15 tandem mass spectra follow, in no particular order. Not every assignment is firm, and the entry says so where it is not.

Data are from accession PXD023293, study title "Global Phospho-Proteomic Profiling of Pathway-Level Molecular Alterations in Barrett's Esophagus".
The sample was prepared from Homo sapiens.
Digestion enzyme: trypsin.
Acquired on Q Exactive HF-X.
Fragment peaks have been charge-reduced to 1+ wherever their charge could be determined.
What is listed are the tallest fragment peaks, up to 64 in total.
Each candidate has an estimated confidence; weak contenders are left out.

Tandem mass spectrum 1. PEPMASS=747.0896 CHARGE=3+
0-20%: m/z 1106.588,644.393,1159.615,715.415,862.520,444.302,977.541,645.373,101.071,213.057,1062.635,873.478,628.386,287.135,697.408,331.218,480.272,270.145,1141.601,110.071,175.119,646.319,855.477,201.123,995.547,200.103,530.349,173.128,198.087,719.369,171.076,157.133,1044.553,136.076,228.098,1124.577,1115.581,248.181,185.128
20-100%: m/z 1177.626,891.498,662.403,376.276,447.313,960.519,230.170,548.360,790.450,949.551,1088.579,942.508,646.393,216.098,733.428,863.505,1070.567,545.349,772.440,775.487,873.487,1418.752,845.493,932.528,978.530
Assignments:
y1 +K[+229.1629]: 376.276
y2 +A: 447.313
y3 +T: 548.360
y4 +N: 662.403
y5 +L: 775.487
y6 +S: 862.520
y7 +S: 949.551
y8 +L: 1062.635
b1 +[+229.1629]-T: 331.218
b2 +L: 444.302
b3 +T: 545.349
b4 +T: 646.393
b5 +S: 733.428
b6 +G: 790.450
b7 +T: 891.498
b8 +S: 978.530
b9 +Q: 1106.588
b10 +A: 1177.626
y3-H2O: 530.349
y4-H2O: 644.393
y4-NH3: 645.373
y6-NH3: 845.493
y7-NH3: 932.528
b4-H2O: 628.386
b5-H2O: 715.415
b6-H2O: 772.440
b7-H2O: 873.487
b8-H2O: 960.519
b9-H2O: 1088.579
b10-H2O: 1159.615
a7: 863.505
int(AL-CO): 157.133
int(LS-CO): 173.128
int(AL): 185.128
int(SQ-H2O): 198.087
int(QA): 200.103
int(LS): 201.123
int(SQ): 216.098
int(SQA): 287.135
Q immonium: 101.071
whole tag: 230.170
Proposed sequence: [+229.1629]-TLTTSGTSQALSSLNTAK[+229.1629]
Confidence: near certain, 99%
Close rivals: none close
Theoretical neutral mass: 2238.2473 Da
Precursor mass error: -0.1 ppm
Share of listed intensity explained: 83%
Protein match: Mucin-6 (MUC6, Q6W4X9)
Termini: one end was not made by the enzyme

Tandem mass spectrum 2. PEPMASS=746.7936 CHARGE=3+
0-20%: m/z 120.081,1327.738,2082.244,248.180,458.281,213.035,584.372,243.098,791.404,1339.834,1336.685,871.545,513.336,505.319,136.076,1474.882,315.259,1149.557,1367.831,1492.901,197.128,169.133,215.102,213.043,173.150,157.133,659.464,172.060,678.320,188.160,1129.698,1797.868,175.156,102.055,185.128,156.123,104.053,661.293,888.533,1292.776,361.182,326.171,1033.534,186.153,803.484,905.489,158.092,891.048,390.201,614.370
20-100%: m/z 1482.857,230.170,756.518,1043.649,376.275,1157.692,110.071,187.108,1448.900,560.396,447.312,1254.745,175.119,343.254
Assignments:
y1 +K[+229.1629]: 376.275
y2 +A: 447.312
y3 +L: 560.396
y4 +V: 659.464
y5 +P: 756.518
y6 +D: 871.545
y12(2+): 891.048
b1 +[+229.1629]-L: 343.254
b2 +D: 458.281
b5 +LK[+229.1629]D: 1043.649
b6 +N: 1157.692
b7 +P: 1254.745
b8 +L: 1367.831
b9 +D: 1482.857
a1: 315.259
a6: 1129.698
a8: 1339.834
int(LA-CO): 157.133
int(PV-CO): 169.133
int(LA): 185.128
int(PV): 197.128
int(PLD): 326.171
whole tag: 230.170
Proposed sequence: [+229.1629]-LDLK[+229.1629]DNPLDPVLAK[+229.1629]
Confidence: near certain, 99%
Close rivals: none close
Theoretical neutral mass: 2237.3604 Da
Precursor mass error: -0.6 ppm
Share of listed intensity explained: 60%
Protein match: Leucine-rich repeat-containing protein 59 (LRRC59, Q96AG4)
Termini: one end was not made by the enzyme

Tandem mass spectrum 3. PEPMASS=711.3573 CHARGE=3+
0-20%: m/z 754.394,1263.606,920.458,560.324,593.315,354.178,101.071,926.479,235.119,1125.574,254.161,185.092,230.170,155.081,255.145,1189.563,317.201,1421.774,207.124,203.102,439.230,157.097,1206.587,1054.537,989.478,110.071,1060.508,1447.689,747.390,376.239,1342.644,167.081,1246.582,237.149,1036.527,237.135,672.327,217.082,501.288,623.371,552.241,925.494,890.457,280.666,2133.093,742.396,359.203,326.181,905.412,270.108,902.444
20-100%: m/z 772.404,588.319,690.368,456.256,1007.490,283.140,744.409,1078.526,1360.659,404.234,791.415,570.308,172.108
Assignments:
y2 +PS: 203.102
y3 +R: 359.203
y4 +P: 456.256
y5 +H: 593.315
y6 +P: 690.368
y7 +T: 791.415
y8 +E: 920.458
y9 +S: 1007.490
y10 +A: 1078.526
y11 +Q: 1206.587
y12 +G: 1263.606
y13 +P: 1360.659
y14 +S: 1447.689
b1 +[+229.1629]-S: 317.201
b2 +S: 404.234
b3 +P: 501.288
b4 +S: 588.319
b6 +PS: 772.404
b8 +PG: 926.479
b9 +Q: 1054.537
b10 +A: 1125.574
y2-H2O: 185.092
y4-NH3: 439.230
y8-H2O: 902.444
y9-H2O: 989.478
y10-H2O: 1060.508
y11-NH3: 1189.563
y12-NH3: 1246.582
y13-H2O: 1342.644
y13-NH3(2+): 672.327
b4-H2O: 570.308
b6-H2O: 754.394
b9-H2O: 1036.527
a2: 376.239
a4: 560.324
a6: 744.409
int(PG): 155.081
int(PH-CO): 207.124
int(SE): 217.082
int(PH): 235.119
int(PR): 254.161
int(PGQ): 283.140
int(PGQA): 354.178
Q immonium: 101.071
H immonium: 110.071
whole tag: 230.170
Proposed sequence: [+229.1629]-SSPSPSPGQASETPHPRPS
Confidence: near certain, 99%
Close rivals: none close
Theoretical neutral mass: 2131.0497 Da
Precursor mass error: +0.2 ppm
Share of listed intensity explained: 90%
Protein match: Sulfotransferase 2B1 (SULT2B1, O00204)
Termini: one end was not made by the enzyme

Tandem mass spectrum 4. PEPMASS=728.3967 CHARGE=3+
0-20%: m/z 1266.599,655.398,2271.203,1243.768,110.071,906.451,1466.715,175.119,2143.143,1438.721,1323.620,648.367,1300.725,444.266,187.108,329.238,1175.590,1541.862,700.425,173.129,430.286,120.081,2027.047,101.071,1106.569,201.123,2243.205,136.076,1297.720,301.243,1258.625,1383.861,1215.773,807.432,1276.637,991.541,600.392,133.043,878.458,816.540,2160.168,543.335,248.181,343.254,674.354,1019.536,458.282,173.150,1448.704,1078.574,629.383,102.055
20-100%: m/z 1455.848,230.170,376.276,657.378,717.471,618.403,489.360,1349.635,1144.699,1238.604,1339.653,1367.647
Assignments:
y1 +K[+229.1629]: 376.276
y2 +L: 489.360
y3 +E: 618.403
y4 +V: 717.471
y5 +V: 816.540
b3 +[+229.1629]-FRD: 648.367
b5 +EE: 906.451
b6 +L: 1019.536
b7 +S: 1106.569
b8 +C[+57.0215]: 1266.599
b9 +T: 1367.647
b10 +V: 1466.715
y3-H2O: 600.392
b9-H2O: 1349.635
b10-H2O: 1448.704
a5: 878.458
a6: 991.541
a7: 1078.574
a8: 1238.604
a9: 1339.653
a10: 1438.721
E immonium: 102.055
F immonium: 120.081
C(cam) immonium: 133.043
whole tag: 230.170
Proposed sequence: [+229.1629]-FRDEELSC[+57.0215]TVVELK[+229.1629]
Confidence: near certain, 99%
Close rivals: none close
Theoretical neutral mass: 2182.1710 Da
Precursor mass error: -1.2 ppm
Share of listed intensity explained: 47%
Protein match: Alpha-1-antichymotrypsin (SERPINA3, P01011)
Termini: one end was not made by the enzyme

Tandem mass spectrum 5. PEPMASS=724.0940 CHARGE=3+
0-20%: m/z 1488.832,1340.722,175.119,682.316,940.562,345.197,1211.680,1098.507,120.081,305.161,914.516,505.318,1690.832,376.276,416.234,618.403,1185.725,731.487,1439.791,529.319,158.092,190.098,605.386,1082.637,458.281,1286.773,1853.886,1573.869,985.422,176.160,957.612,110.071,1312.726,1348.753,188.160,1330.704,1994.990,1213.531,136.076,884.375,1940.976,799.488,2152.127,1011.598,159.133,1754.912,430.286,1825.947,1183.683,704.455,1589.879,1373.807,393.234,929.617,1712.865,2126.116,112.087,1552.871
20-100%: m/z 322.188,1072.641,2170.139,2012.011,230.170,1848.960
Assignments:
y1 +K[+229.1629]: 376.276
y2 +E: 505.318
y3 +L: 618.403
y4 +L: 731.487
b4: 940.562
b5 +A: 1011.598
b6 +A: 1082.637
b7 +E: 1211.680
b8 +E: 1340.722
b9 +V: 1439.791
b10 +L: 1552.871
a7: 1183.683
a8: 1312.726
H immonium: 110.071
whole tag: 230.170
Proposed sequence: [+229.1629]-K[+229.1629]HTDAAEEVLLEK[+229.1629]
Confidence: very likely, 90%
Close rivals: none close
Theoretical neutral mass: 2169.2614 Da
Precursor mass error: -0.6 ppm
Share of listed intensity explained: 20%
Protein match: 3-hydroxyisobutyryl-CoA hydrolase, mitochondrial (HIBCH, Q6NVY1)
Termini: one end was not made by the enzyme

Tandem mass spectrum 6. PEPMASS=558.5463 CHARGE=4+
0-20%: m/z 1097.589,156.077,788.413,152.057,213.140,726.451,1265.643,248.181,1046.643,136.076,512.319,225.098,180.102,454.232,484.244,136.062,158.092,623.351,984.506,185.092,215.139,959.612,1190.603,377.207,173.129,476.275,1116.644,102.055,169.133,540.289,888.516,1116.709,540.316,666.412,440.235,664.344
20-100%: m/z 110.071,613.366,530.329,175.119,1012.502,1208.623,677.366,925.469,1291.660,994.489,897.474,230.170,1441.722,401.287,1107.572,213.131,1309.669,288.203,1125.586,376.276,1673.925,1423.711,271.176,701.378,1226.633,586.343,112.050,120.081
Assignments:
y1 +R: 175.119
y2 +L: 288.203
y3 +I: 401.287
y4 +E: 530.329
y5 +M[+15.9949]: 677.366
b4: 701.378
b5 +S: 788.413
b6 +H: 925.469
b7 +S: 1012.502
b8 +L: 1125.586
b9 +T: 1226.633
b10(2+) +T: 664.344
b11 +N: 1441.722
y1-NH3: 158.092
y2-NH3: 271.176
y4-H2O: 512.319
y5-CH4SO: 613.366
y6-CH4SO: 726.451
b6-H2O(2+): 454.232
b7-H2O: 994.489
b8-H2O: 1107.572
b9-H2O: 1208.623
b10-H2O: 1309.669
b11-H2O: 1423.711
a6: 897.474
a7: 984.506
a8: 1097.589
int(LT): 215.139
int(SH): 225.098
E immonium: 102.055
H immonium: 110.071
whole tag: 230.170
Proposed sequence: NNK[+229.1629]DSHSLTTNIM[+15.9949]EILR
Confidence: near certain, 99%
Close rivals: none close
Theoretical neutral mass: 2230.1579 Da
Precursor mass error: -0.8 ppm
Share of listed intensity explained: 71%
Protein match: Fibrinogen alpha chain (FGA, P02671)

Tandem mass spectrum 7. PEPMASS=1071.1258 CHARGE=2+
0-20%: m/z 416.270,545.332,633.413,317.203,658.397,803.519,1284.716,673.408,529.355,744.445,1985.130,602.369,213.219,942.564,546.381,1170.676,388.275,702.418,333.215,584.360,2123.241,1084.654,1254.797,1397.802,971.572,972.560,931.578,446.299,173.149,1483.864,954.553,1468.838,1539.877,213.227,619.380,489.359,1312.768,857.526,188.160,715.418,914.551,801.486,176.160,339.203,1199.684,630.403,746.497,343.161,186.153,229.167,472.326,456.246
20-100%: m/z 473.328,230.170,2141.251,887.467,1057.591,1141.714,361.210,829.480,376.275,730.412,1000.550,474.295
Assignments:
y1 +K[+229.1629]: 376.275
y2 +P: 473.328
y3 +E: 602.369
y4 +A: 673.408
y5 +A: 744.445
y6 +L: 857.526
y7 +N: 971.572
y8 +I: 1084.654
y9 +D: 1199.684
y10 +L: 1312.768
b1 +[+229.1629]-M: 361.210
b2 +I: 474.295
b3 +A: 545.332
b5 +GQ: 730.412
b6 +V: 829.480
b7 +L: 942.564
b8 +D: 1057.591
b9 +I: 1170.676
b10 +N: 1284.716
b11 +L: 1397.802
b12 +A: 1468.838
b13 +A: 1539.877
y3-H2O: 584.360
y7-NH3: 954.553
a1: 333.215
a2: 446.299
a5: 702.418
a6: 801.486
precursor: 2141.251
int(DIN): 343.161
int(QVLD): 456.246
whole tag: 230.170
Proposed sequence: [+229.1629]-MIAGQVLDINLAAEPK[+229.1629]
Confidence: very likely, 90%
Close rivals: none close
Theoretical neutral mass: 2140.2332 Da
Precursor mass error: +1.8 ppm
Share of listed intensity explained: 65%

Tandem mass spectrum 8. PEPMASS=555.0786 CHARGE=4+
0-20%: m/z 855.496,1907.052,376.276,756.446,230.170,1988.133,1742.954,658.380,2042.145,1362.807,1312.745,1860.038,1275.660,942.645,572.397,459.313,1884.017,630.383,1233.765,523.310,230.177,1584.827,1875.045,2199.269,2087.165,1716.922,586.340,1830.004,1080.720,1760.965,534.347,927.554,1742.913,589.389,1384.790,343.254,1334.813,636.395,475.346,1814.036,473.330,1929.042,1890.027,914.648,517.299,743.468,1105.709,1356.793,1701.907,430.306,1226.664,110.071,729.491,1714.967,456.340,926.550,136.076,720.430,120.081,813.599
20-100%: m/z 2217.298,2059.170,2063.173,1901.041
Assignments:
y1 +K[+229.1629]: 376.276
y2 +V: 475.346
y3 +N: 589.389
y4 +M: 720.430
y8: 1275.660
y11 +LK[+229.1629]E: 1875.045
b1 +[+229.1629]-L: 343.254
b2 +L: 456.340
b3 +K[+229.1629]: 813.599
b4 +E: 942.645
b5 +Y: 1105.709
b6 +Q: 1233.765
b7 +E[+21.9819]: 1384.790
b10 +LMN: 1742.954
a4: 914.648
a7: 1356.793
a10: 1714.967
precursor: 2217.298
Y immonium: 136.076
whole tag: 230.170
Proposed sequence: [+229.1629]-LLK[+229.1629]EYQELMNVK[+229.1629] with a sodium ion in place of a proton (+21.982 Da); the site is not settled
Confidence: toss-up, 40%
Close rivals: none close

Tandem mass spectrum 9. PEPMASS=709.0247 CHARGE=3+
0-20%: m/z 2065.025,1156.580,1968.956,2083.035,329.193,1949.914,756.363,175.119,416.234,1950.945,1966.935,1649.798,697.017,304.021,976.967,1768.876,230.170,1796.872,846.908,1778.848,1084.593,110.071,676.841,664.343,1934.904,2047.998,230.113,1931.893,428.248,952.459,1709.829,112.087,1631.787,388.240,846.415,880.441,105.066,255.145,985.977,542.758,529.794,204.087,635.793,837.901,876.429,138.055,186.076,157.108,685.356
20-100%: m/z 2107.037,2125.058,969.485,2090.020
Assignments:
y1 +R: 175.119
y3 +GP: 329.193
y7: 756.363
y9 +GR: 969.485
y10(2+) +D: 542.758
y12(2+) +GE: 635.793
y16: 1709.829
b2 +[+229.1629]-GE: 416.234
b6(2+): 428.248
b9 +GED: 1156.580
b11(2+) +GR: 685.356
b15: 1796.872
b17 +GP: 1950.945
y1-H2O: 157.108
y2-NH3: 255.145
y9-NH3: 952.459
y16-H2O(2+): 846.415
y16-NH3(2+): 846.908
b11-NH3(2+): 676.841
b15-H2O: 1778.848
a2: 388.240
a15: 1768.876
precursor: 2125.058
R-NH3 immonium: 112.087
whole tag: 230.170
Proposed sequence: [+229.1629]-GEP[+15.9949]GIRGEDGRP[+15.9949]GQEGPR
Confidence: long shot, 35%
Close rivals: none close

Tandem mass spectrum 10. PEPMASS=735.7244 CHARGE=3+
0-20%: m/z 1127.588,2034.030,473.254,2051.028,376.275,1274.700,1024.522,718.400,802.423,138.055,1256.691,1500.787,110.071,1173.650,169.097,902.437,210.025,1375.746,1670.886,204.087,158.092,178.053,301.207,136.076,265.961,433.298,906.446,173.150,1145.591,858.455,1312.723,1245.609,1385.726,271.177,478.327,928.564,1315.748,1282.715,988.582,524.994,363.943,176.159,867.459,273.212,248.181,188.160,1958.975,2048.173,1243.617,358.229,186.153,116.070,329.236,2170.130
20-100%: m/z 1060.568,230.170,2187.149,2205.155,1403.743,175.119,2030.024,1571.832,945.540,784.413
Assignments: none made
Proposed sequence: no confident match

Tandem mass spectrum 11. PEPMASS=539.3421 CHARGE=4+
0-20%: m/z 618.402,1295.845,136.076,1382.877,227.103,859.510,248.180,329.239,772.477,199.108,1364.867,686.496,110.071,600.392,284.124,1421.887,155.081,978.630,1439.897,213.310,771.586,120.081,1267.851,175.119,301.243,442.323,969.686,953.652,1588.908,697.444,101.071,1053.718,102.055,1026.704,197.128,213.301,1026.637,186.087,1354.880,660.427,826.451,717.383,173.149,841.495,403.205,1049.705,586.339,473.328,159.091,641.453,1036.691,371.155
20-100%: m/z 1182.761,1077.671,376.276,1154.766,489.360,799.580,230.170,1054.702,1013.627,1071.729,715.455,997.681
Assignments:
y1 +K[+229.1629]: 376.276
y2 +I: 489.360
y3 +E: 618.402
y4 +P: 715.455
y5 +G: 772.477
y6 +S: 859.510
b1 +[+229.1629]-V: 329.239
b2 +K[+229.1629]: 686.496
b3 +L: 799.580
b5 +PT: 997.681
b6 +G: 1054.702
b7 +Q: 1182.761
b8 +I: 1295.845
b9 +S: 1382.877
b10 +G: 1439.897
y3-H2O: 600.392
y4-H2O: 697.444
y6-H2O: 841.495
b6-H2O: 1036.691
b9-H2O: 1364.867
b10-H2O: 1421.887
a1: 301.243
a3: 771.586
a5: 969.686
a6: 1026.704
a7: 1154.766
a8: 1267.851
a9: 1354.880
precursor(2+): 1077.671
int(GP): 155.081
int(GQ): 186.087
int(PT): 199.108
int(PE): 227.103
int(GPE): 284.124
int(SGPE): 371.155
Q immonium: 101.071
E immonium: 102.055
whole tag: 230.170
Proposed sequence: [+229.1629]-VK[+229.1629]LPTGQISGPEIK[+229.1629]
Confidence: near certain, 99%
Close rivals: none close
Theoretical neutral mass: 2153.3392 Da
Precursor mass error: +0.0 ppm
Share of listed intensity explained: 81%
Protein match: Neuroblast differentiation-associated protein AHNAK (AHNAK, Q09666)
Termini: one end was not made by the enzyme

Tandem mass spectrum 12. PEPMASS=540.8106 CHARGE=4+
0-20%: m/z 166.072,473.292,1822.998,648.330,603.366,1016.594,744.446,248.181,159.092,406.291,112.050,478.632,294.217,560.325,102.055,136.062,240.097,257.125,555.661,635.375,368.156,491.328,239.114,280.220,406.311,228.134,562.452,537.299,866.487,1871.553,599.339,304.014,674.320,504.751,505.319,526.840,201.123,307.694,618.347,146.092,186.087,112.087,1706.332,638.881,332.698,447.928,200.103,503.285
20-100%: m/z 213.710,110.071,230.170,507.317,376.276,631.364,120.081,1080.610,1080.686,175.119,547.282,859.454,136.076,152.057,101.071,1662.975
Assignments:
y1 +K[+229.1629]: 376.276
y2 +M: 507.317
y3 +Q: 635.375
b2 +K[+229.1629]D: 473.292
b3 +S: 560.325
b4 +A: 631.364
b5 +I: 744.446
y3-NH3: 618.347
a4: 603.366
precursor(2+): 1080.610
Q immonium: 101.071
whole tag: 230.170
Proposed sequence: K[+229.1629]DSAIQQQVANLQMK[+229.1629]
Confidence: very likely, 95%
Close rivals: none close
Theoretical neutral mass: 2159.2138 Da
Precursor mass error: -0.2 ppm
Share of listed intensity explained: 34%
Protein match: Cytoplasmic dynein 1 heavy chain 1 (DYNC1H1, Q14204)

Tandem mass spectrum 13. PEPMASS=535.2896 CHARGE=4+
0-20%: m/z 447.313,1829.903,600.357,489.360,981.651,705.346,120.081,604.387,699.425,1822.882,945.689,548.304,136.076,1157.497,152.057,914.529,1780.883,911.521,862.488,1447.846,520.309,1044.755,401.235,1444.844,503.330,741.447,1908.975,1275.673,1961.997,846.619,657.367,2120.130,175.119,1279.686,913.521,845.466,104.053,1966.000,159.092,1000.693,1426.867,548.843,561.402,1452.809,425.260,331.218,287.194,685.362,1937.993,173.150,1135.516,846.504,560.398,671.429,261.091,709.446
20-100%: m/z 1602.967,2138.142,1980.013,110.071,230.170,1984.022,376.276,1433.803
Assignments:
y1 +K[+229.1629]: 376.276
y4 +FK[+229.1629]T: 981.651
y5(2+) +D: 548.843
y8 +SVE[+21.9819]: 1433.803
b1 +[+229.1629]-T: 331.218
b4 +MQD: 705.346
b8: 1157.497
precursor: 2138.142
M immonium: 104.053
F immonium: 120.081
whole tag: 230.170
Proposed sequence: [+229.1629]-TMQDSVEDFK[+229.1629]TK[+229.1629] plus a sodium ion in place of a proton (+21.982 Da), site not determined
Confidence: toss-up, 40%
Close rivals: none close

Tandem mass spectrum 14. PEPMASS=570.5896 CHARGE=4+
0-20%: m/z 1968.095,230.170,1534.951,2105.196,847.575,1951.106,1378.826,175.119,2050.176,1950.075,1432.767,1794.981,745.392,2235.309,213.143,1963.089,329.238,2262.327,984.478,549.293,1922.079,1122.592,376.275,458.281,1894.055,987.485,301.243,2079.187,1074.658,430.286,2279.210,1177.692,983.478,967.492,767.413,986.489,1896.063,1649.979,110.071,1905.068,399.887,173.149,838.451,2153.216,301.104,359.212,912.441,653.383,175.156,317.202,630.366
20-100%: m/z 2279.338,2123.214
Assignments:
y1 +K[+229.1629]: 376.275
y3 +K[+229.1629]N: 847.575
y7: 1177.692
y8 +K[+229.1629]: 1534.951
y9 +D: 1649.979
y12 +TAE: 1951.106
b1 +[+229.1629]-V: 329.238
b2 +T: 430.286
b4 +AE: 630.366
b5 +D: 745.392
b10: 1432.767
a1: 301.243
precursor: 2279.338
whole tag: 230.170
Proposed sequence: [+229.1629]-VTAEDK[+229.1629]GTGN[+0.9840]K[+229.1629]NK[+229.1629]
Confidence: very likely, 85%
Close rivals: none close
Theoretical neutral mass: 2278.3304 Da
Precursor mass error: -0.5 ppm
Share of listed intensity explained: 47%
Protein match: Endoplasmic reticulum chaperone BiP (HSPA5, P11021)

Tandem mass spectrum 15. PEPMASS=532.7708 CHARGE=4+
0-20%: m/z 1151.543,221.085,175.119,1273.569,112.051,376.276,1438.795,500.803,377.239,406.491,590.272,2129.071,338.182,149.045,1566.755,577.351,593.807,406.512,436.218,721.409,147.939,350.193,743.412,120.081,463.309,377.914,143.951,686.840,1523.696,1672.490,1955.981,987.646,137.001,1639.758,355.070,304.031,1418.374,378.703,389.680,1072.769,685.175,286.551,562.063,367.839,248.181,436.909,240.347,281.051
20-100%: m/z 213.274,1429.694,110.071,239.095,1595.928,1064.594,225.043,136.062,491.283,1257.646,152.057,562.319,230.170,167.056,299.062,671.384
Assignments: none made
Proposed sequence: unknown